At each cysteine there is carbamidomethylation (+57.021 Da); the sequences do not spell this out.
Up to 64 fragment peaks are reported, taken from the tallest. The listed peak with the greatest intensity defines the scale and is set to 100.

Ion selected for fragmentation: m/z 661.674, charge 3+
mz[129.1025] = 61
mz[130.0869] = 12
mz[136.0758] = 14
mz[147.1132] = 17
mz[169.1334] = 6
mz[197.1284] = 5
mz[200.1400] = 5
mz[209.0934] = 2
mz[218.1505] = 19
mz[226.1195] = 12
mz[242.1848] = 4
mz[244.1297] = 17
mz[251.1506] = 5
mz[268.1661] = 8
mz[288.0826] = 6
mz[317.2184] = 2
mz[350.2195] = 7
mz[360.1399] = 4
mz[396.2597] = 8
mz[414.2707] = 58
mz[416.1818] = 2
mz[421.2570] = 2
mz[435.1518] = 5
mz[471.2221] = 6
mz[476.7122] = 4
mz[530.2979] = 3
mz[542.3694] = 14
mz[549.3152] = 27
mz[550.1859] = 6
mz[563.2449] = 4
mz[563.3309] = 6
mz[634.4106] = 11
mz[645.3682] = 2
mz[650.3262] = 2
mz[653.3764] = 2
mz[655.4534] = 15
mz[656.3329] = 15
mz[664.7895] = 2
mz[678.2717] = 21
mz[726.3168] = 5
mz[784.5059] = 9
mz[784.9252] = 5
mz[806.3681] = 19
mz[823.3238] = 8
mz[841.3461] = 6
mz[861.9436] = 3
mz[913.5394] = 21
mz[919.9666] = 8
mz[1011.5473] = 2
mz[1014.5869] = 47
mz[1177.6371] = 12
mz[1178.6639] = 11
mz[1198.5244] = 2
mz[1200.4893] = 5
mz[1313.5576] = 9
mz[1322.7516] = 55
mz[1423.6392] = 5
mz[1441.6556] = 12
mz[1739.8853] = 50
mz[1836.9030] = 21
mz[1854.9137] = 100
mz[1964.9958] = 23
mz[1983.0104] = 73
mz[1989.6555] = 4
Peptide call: KN[Deamidated]GDFDKYTEELKPVAK
Confidence: firm, 98%
PTMs: deamidation on N2 | Monoisotopic mass: 1981.9997 Da | Share of listed intensity explained: 75% | Bond coverage: 15 of 16 | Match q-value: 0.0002 | Precursor neutral mass: 1982.000 Da | Residues whose order the peaks leave open: G3-D4
Labelled peaks: y16 = 1854.91 | prec = 1983.01 | y1-H2O = 129.10 | y4 = 414.27 | y15 = 1739.89 | y9 = 1014.59 | y8 = 913.54 | b6 = 678.27 | b16 = 1836.90 | y2 = 218.15 | b7 = 806.37 | b2 = 244.13 | y1 = 147.11 | y6 = 655.45 | y5 = 542.37 | imm. Y = 136.08 | b12 = 1441.66 | y10 = 1177.64 | b2-H2O = 226.12 | y1-NH3 = 130.09 | y7 = 784.51 | internal-PVA = 268.17 | y4-H2O = 396.26 | internal-N[Deamidated]GD = 288.08 | internal-PV-CO = 169.13 | internal-PV = 197.13 | internal-N[Deamidated]GDF = 435.15 | y2-H2O = 200.14 | b12-H2O = 1423.64 | internal-TEE = 360.14 | b8-NH3++ = 476.71 | internal-LK = 242.18 | b5 = 563.24 | y15-NH3++ = 861.94 | y11++ = 653.38 | b11++ = 664.79 | y3 = 317.22 | b4 = 416.18

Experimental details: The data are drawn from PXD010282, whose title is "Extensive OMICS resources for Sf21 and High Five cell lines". Species listed for the study: Spodoptera frugiperda and Trichoplusia ni. Experimental condition: strain: High Five; material: cells; extract: tryptic peptides, high pH reversed-phase prefractionated; method: MaxQuant Andromeda peak list, HCD FTMS. Peptides were produced with trypsin as the protease. Multiply charged fragments may be listed at their singly charged m/z, since the data were charge-deconvoluted.